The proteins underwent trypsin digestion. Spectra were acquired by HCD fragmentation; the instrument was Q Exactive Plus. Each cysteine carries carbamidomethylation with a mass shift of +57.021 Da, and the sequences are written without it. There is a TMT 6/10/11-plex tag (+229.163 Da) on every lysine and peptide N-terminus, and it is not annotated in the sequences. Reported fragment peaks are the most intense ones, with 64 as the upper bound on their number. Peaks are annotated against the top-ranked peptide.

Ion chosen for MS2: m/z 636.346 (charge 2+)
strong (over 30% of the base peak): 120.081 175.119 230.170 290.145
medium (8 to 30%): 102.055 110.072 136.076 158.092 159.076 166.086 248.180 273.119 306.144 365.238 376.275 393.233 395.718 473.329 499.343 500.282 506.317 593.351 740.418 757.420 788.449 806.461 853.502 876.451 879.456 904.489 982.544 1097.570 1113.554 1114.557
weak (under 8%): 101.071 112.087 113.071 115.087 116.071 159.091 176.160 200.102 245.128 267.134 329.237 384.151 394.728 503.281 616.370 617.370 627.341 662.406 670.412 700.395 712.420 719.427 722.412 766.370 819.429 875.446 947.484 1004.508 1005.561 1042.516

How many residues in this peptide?
Residue count: 8.

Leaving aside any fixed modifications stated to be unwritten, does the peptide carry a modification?
No.

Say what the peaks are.
* 102.055 = imm E
* 112.087 = imm R-NH3
* 120.081 = imm F
* 136.076 = imm Y
* 158.092 = y1-NH3
* 175.119 = y1
* 230.170 = intact tag
* 273.119 = y2-NH3
* 290.145 = y2
* 365.238 = a1
* 393.233 = b1
* 506.317 = b2
* 593.351 = b3
* 627.341 = p-H2O 2+
* 712.420 = a4
* 722.412 = b4-H2O
* 740.418 = b4
* 766.370 = y6
* 853.502 = b5
* 879.456 = y7
* 982.544 = b6
* 1097.570 = b7

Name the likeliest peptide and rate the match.
#1 YLSFLEDR: confident

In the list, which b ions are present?
b1, b2, b3, b4, b5, b6 and b7.